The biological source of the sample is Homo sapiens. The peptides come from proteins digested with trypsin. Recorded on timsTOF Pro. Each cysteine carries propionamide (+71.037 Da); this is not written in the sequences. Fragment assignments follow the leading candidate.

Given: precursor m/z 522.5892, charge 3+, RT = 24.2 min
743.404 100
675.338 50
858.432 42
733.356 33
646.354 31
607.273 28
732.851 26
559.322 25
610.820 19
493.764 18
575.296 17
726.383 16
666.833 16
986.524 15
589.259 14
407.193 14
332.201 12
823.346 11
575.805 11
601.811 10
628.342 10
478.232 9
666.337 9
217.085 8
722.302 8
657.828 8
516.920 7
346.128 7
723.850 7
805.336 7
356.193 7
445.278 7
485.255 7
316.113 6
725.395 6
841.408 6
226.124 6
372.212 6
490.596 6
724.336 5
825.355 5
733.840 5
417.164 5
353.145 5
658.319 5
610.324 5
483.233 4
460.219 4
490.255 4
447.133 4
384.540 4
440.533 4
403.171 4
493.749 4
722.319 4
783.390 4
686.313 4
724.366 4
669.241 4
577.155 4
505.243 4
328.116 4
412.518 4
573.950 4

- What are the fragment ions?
  445.278 y(4), 559.322 y(5), 646.354 y(6), 743.404 y(7), 372.212 y(7)^2+, 858.432 y(8), 986.524 y(9), 493.764 y(9)^2+, 575.296 y(10)^2+, 610.820 y(11)^2+, 675.338 y(12)^2+, 732.851 y(13)^2+, 217.085 b(2), 346.128 b(3), 417.164 b(4), 823.346 b(7), 628.342 y(6)-H2O, 725.395 y(7)-H2O, 726.383 y(7)-NH3, 841.408 y(8)-NH3, 485.255 y(9)-NH3^2+, 601.811 y(11)-H2O^2+, 666.337 y(12)-H2O^2+, 666.833 y(12)-NH3^2+, 723.850 y(13)-H2O^2+, 724.336 y(13)-NH3^2+, 328.116 b(3)-H2O, 805.336 b(7)-H2O, 403.171 b(7)-H2O^2+, 516.920 p-NH3^3+, 316.113 int(DEA), 356.193 int(NLQ), 407.193 int(YKD), 478.232 int(AYKD), 733.356 y(13)^2+ isotope

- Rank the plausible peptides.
  TDEAYKDPSNLQGK
Conf.: 99%
Could also be: none

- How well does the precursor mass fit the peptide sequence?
  The theoretical value, m/z 522.5862, yields a relative error of +5.6 ppm.